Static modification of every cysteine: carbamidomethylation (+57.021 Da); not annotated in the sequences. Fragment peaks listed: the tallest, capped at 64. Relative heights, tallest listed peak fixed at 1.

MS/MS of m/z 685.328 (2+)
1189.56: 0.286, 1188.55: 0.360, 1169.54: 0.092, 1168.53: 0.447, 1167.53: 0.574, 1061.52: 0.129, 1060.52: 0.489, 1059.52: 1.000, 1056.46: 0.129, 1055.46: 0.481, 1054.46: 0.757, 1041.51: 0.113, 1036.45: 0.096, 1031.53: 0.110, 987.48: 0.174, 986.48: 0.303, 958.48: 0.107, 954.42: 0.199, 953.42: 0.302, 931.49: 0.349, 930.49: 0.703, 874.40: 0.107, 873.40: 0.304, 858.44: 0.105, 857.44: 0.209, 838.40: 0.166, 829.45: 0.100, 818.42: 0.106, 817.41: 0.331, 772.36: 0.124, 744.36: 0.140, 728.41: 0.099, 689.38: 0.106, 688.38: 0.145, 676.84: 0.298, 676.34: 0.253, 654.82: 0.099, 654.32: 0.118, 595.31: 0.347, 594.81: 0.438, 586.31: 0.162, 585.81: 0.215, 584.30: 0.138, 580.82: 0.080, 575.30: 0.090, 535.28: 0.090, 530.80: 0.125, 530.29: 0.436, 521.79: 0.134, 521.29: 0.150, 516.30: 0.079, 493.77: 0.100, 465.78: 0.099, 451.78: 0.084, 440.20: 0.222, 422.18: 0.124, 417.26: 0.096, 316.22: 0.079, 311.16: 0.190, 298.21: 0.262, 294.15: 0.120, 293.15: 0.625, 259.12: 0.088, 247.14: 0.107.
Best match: TTLTDRELEEY
Estimated confidence: almost certain, 99%
PTMs: none
Calculated mass: 1368.6409 Da
Matched intensity: 69%
Bonds covered: 9 of 10
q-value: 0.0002
Protein's organism: Homo sapiens
Precursor neutral mass: 1368.641 Da
Order not fixed by the main ion series: none
Peak assignments:
1189.56: 0.286 b10 isotope, 1188.55: 0.360 b10, 1169.54: 0.092 n/a, 1168.53: 0.447 y9 isotope, 1167.53: 0.574 y9, 1061.52: 0.129 n/a, 1060.52: 0.489 b9 isotope, 1059.52: 1.000 b9, 1056.46: 0.129 n/a, 1055.46: 0.481 y8 isotope, 1054.46: 0.757 y8, 1041.51: 0.113 b9-H2O, 1036.45: 0.096 y8-H2O, 1031.53: 0.110 a9, 987.48: 0.174 n/a, 986.48: 0.303 n/a, 958.48: 0.107 n/a, 954.42: 0.199 y7 isotope, 953.42: 0.302 y7, 931.49: 0.349 b8 isotope, 930.49: 0.703 b8, 874.40: 0.107 n/a, 873.40: 0.304 n/a, 858.44: 0.105 n/a, 857.44: 0.209 n/a, 838.40: 0.166 y6, 829.45: 0.100 n/a, 818.42: 0.106 b7 isotope, 817.41: 0.331 b7, 772.36: 0.124 n/a, 744.36: 0.140 n/a, 728.41: 0.099 n/a, 689.38: 0.106 n/a, 688.38: 0.145 b6, 676.84: 0.298 n/a, 676.34: 0.253 precursor-H2O++, 654.82: 0.099 n/a, 654.32: 0.118 n/a, 595.31: 0.347 n/a, 594.81: 0.438 b10++, 586.31: 0.162 n/a, 585.81: 0.215 n/a, 584.30: 0.138 y9++, 580.82: 0.080 n/a, 575.30: 0.090 n/a, 535.28: 0.090 y4-H2O, 530.80: 0.125 n/a, 530.29: 0.436 b9++, 521.79: 0.134 n/a, 521.29: 0.150 n/a, 516.30: 0.079 n/a, 493.77: 0.100 n/a, 465.78: 0.099 b8++, 451.78: 0.084 n/a, 440.20: 0.222 y3, 422.18: 0.124 y3-H2O, 417.26: 0.096 b4, 316.22: 0.079 b3, 311.16: 0.190 y2, 298.21: 0.262 b3-H2O, 294.15: 0.120 n/a, 293.15: 0.625 y2-H2O, 259.12: 0.088 n/a, 247.14: 0.107 n/a.

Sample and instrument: The sample under study is from Homo sapiens. Sample conditions: material: neural retina; clinical group: healthy (no visual impairment). Proteolysis: chymotrypsin. Run on timsTOF Pro 2. The fragment scans are low resolution (about ±0.5 m/z).